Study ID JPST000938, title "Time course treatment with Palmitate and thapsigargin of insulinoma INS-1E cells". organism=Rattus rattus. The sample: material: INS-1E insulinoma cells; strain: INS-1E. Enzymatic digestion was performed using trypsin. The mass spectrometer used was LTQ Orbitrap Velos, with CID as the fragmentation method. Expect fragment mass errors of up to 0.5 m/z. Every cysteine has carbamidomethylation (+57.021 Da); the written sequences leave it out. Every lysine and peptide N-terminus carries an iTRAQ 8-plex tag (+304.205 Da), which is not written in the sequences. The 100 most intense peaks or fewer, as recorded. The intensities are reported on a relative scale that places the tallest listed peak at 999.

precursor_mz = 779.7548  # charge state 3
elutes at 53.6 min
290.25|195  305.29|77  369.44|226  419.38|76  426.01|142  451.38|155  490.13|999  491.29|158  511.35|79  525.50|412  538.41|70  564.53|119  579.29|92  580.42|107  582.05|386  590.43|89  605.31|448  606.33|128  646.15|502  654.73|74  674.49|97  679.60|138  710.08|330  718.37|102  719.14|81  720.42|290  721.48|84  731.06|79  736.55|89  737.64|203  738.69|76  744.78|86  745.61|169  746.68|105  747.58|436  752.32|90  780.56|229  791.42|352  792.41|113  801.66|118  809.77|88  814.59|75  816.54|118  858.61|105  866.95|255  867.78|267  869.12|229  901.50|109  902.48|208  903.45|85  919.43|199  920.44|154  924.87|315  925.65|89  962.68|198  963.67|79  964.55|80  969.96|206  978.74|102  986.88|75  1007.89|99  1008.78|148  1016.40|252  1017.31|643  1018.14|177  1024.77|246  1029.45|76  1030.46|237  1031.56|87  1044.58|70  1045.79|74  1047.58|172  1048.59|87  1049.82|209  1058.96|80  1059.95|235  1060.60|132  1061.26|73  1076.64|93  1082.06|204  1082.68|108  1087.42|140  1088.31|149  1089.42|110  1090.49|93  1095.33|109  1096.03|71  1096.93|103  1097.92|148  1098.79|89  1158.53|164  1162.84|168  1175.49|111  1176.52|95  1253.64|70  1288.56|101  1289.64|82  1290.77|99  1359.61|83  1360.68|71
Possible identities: {"KIQALQQQADDAEDR": "very high"}
Formula: C84[13C]14H165N29[15N]2O34 | Calculated monoisotopic mass: 2336.2546 Da | Share of listed intensity explained: 44% | Backbone bonds with an ion: 13 of 14 | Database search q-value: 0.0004 | Stretches of unproven order: D14-R15
Marked peaks: 290.25 -> y(2), 419.38 -> y(3), 605.31 -> y(5), 720.42 -> y(6), 791.42 -> y(7), 919.43 -> y(8), 1047.58 -> y(9), 1175.49 -> y(10), 744.78 -> y(13)^2+, 737.64 -> b(1), 369.44 -> b(1)^2+, 426.01 -> b(2)^2+, 978.74 -> b(3), 1049.82 -> b(4), 525.50 -> b(4)^2+, 1162.84 -> b(5), 582.05 -> b(5)^2+, 646.15 -> b(6)^2+, 710.08 -> b(7)^2+, 809.77 -> b(9)^2+, 924.87 -> b(11)^2+, 1024.77 -> b(13)^2+, 902.48 -> y(8)-NH3, 1029.45 -> y(9)-H2O, 490.13 -> b(3)^2+ or y(4), 606.33 -> y(5) isotope, 721.48 -> y(6) isotope, 738.69 -> b(1) isotope, 792.41 -> y(7) isotope, 903.45 -> y(8)-NH3 isotope, 1048.59 -> y(9) isotope, 1176.52 -> y(10) isotope